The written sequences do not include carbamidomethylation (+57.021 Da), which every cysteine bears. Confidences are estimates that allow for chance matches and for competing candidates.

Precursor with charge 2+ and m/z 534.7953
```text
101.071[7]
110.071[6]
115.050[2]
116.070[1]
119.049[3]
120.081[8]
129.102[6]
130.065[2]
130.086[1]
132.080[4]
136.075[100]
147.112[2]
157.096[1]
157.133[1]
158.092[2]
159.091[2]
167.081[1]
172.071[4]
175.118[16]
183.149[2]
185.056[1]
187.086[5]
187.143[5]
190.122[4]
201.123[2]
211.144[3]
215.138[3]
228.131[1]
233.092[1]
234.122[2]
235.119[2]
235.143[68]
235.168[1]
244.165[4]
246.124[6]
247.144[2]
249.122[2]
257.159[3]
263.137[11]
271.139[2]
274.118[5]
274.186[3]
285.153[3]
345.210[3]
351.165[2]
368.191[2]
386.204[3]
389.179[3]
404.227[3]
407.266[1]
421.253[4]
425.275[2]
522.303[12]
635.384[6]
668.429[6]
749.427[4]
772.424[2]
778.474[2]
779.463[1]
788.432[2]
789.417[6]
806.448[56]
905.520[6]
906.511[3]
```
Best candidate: YVGNLTFVR - 0.99
PTMs: none; Molecular formula: C50H77N13O13; Error: -0.3 ppm; Explained intensity: 78%; Backbone bonds with an ion: 8 of 8; Measured neutral mass: 1067.576 Da; Order taken from the database: none
Marked peaks: 175.118 is y1, 274.186 is y2, 421.253 is y3, 522.303 is y4, 635.384 is y5, 749.427 is y6, 806.448 is y7, 905.520 is y8, 263.137 is b2, 158.092 is y1-NH3, 257.159 is y2-NH3, 404.227 is y3-NH3, 788.432 is y7-H2O, 789.417 is y7-NH3, 235.143 is a2, 129.102 is VG-CO internal, 157.096 is VG internal, 172.071 is GN internal, 187.143 is LT-CO internal, 215.138 is LT internal, 228.131 is NL internal, 247.144 is FV internal, 249.122 is TF internal, 271.139 is VGN internal, 285.153 is GNL internal, 386.204 is GNLT internal, 120.081 is F immonium, 136.075 is Y immonium

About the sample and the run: Protease: trypsin. Acquisition details: instrument Q Exactive, fragmentation HCD.